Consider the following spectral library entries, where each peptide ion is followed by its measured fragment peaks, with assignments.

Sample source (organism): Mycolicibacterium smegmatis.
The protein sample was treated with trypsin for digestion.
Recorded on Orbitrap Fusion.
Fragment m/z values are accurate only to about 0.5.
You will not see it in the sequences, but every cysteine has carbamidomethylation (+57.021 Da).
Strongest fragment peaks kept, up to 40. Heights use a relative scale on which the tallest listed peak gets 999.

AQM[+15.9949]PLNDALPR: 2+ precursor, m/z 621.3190
- 129.15 (647);
- 130.08 (431);
- 136.16 (244);
- 155.07 (253);
- 157.09 (179) = y(1)-H2O;
- 159.05 (183);
- 175.08 (566) = y(1);
- 183.11 (299) = b(2)-NH3;
- 200.19 (620) = b(2);
- 201.11 (293);
- 219.22 (514);
- 247.18 (244);
- 257.05 (366);
- 272.13 (295) = y(2);
- 347.11 (224) = b(3);
- 362.29 (240);
- 387.09 (252);
- 440.13 (183);
- 456.25 (272) = y(4);
- 493.84 (214);
- 499.35 (166);
- 515.35 (304);
- 516.31 (256);
- 585.84 (166) = y(10)++;
- 589.25 (185);
- 600.26 (234);
- 603.60 (168);
- 616.36 (252);
- 629.19 (229);
- 649.34 (294);
- 650.41 (179);
- 715.44 (262);
- 716.40 (184);
- 879.48 (247);
- 895.50 (999) = y(8);
- 896.45 (199) = y(8) 13C;
- 978.77 (214);
- 983.49 (194);
- 993.44 (195);
- 994.55 (436)
Confidence: 0.99

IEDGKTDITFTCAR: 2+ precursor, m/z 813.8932
- 129.09 (843);
- 130.15 (123);
- 147.09 (102);
- 175.13 (216) = y(1);
- 186.15 (358);
- 215.16 (313) = a(2);
- 243.16 (279) = b(2);
- 283.16 (202);
- 301.15 (202);
- 358.18 (107) = b(3);
- 362.20 (123);
- 394.23 (164);
- 402.19 (123);
- 406.12 (124) = y(3);
- 507.31 (193) = y(4);
- 525.32 (178) = b(5)-H2O;
- 607.02 (156) = y(10)++;
- 635.54 (179) = y(11)++;
- 644.37 (113) = b(6);
- 654.28 (286) = y(5);
- 684.08 (121) = y(12)-H2O++;
- 693.21 (283);
- 748.64 (169);
- 755.34 (670) = y(6);
- 756.37 (255) = y(6) 13C;
- 757.31 (247);
- 759.33 (121) = b(7);
- 796.95 (126);
- 805.71 (272);
- 868.47 (392) = y(7);
- 869.46 (186) = y(7) 13C;
- 983.49 (537) = y(8);
- 984.53 (288) = y(8) 13C;
- 990.46 (221);
- 991.53 (142);
- 1084.53 (999) = y(9);
- 1085.55 (583) = y(9) 13C;
- 1086.52 (203);
- 1103.62 (110) = b(10)-NH3;
- 1270.74 (100)
Confidence: 0.99